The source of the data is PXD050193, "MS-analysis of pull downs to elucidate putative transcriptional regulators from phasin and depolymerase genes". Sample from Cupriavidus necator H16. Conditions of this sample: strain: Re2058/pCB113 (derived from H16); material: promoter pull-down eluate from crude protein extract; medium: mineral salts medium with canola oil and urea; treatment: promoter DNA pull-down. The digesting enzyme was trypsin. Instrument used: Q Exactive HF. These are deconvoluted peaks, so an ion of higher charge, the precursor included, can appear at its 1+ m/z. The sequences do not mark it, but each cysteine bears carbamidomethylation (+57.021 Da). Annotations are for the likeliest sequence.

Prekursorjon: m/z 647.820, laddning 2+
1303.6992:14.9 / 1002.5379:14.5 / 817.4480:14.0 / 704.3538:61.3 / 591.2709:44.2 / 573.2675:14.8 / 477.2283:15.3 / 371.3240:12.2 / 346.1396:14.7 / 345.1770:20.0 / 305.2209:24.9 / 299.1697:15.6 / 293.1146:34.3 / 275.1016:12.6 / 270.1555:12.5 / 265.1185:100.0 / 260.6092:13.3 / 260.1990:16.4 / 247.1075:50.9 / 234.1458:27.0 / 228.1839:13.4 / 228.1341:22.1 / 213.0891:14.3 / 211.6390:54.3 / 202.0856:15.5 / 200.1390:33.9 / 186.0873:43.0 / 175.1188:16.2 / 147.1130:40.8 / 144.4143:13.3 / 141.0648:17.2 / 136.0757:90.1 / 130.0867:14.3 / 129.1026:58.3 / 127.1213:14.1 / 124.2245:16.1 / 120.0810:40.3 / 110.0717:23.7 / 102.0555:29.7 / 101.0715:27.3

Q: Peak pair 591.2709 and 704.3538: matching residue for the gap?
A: The residue mass of leucine or isoleucine (L/I) is 113.0841, which matches the gap of 113.0829.

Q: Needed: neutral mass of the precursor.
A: Subtract 1.00728 from the m/z and multiply the result by 2: 1293.625 Da.

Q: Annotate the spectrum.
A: 101.0715 (imm(Q)) | 102.0555 (a1) | 129.1026 (y1-H2O) | 130.0867 (y1-NH3) | 136.0757 (imm(Y)) | 147.1130 (y1) | 186.0873 (int AN) | 200.1390 (int NI-CO) | 228.1341 (int NI) | 234.1458 (y2) | 265.1185 (a2) | 275.1016 (b2-H2O) | 293.1146 (b2) | 299.1697 (int ANI) | 345.1770 (y3-NH3) | 346.1396 (b3-H2O) | 477.2283 (y4) | 573.2675 (b5-H2O) | 591.2709 (b5) | 704.3538 (b6) | 817.4480 (y7) | 1002.5379 (y9)

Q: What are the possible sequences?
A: EYANIINDQSK
Assignment confidence: 99%

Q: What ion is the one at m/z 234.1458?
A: Assignment for m/z 234.1458: y2, i.e. the last 2 residues (SK), charge 1+.

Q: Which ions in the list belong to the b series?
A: b2, b5 and b6.

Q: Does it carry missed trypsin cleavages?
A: It has none.